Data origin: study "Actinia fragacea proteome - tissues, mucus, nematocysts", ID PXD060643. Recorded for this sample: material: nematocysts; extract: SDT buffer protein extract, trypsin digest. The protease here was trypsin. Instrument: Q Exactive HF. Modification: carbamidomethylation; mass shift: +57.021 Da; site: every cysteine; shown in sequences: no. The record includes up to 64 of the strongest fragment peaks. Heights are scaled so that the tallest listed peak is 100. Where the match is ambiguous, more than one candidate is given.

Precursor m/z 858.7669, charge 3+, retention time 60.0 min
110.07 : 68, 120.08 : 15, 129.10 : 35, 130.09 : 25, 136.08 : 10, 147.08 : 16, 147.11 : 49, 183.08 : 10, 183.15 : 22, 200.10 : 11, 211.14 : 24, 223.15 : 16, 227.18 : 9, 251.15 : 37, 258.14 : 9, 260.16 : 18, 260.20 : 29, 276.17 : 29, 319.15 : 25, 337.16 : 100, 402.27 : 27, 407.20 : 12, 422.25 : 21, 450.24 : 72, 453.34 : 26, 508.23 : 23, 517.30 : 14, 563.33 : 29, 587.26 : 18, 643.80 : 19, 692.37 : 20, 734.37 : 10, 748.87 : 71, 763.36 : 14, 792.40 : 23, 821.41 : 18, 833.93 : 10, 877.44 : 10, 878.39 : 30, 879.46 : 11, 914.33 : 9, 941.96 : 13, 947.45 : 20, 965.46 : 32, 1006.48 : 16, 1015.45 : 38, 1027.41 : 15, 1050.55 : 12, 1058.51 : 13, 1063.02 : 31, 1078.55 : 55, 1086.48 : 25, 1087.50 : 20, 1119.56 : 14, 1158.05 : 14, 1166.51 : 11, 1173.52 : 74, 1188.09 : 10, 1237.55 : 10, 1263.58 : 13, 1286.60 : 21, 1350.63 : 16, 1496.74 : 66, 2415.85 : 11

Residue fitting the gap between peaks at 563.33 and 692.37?
The step is 129.04; glutamate (E) has residue mass 129.04 and matches it.

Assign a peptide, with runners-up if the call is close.
AQHLLEESGLPLISAHDMDDAAIK
Estimated confidence: near certain, 99%

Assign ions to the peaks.
y1 +K at 147.11, y2 +I at 260.20, y4 +AA at 402.27, y5 +D at 517.30, y7 +MD at 763.36, y8 +D at 878.39, y9 +H at 1015.45, y9++ at 508.23, y10 +A at 1086.48, y11 +S at 1173.52, y11++ at 587.26, y12 +I at 1286.60, y12++ at 643.80, y14 +PL at 1496.74, y14++ at 748.87, y16++ +GL at 833.93, y17++ +S at 877.44, y18++ +E at 941.96, y19++ +E at 1006.48, y20++ +L at 1063.02, y21++ +L at 1119.56, y22++ +H at 1188.09, y22+++ at 792.40, b2 +AQ at 200.10, b3 +H at 337.16, b4 +L at 450.24, b5 +L at 563.33, b6 +E at 692.37, b7 +E at 821.41, b9 +SG at 965.46, b10 +L at 1078.55, b22++ at 1158.05, y1-H2O at 129.10, y1-NH3 at 130.09, b2-NH3 at 183.08, b3-H2O at 319.15, b9-H2O at 947.45, a4 at 422.25, a10 at 1050.55, LP-CO internal at 183.15, LP internal at 211.14, HL-CO internal at 223.15, LL internal at 227.18, HL internal at 251.15, SGL internal at 258.14, imm(H) at 110.07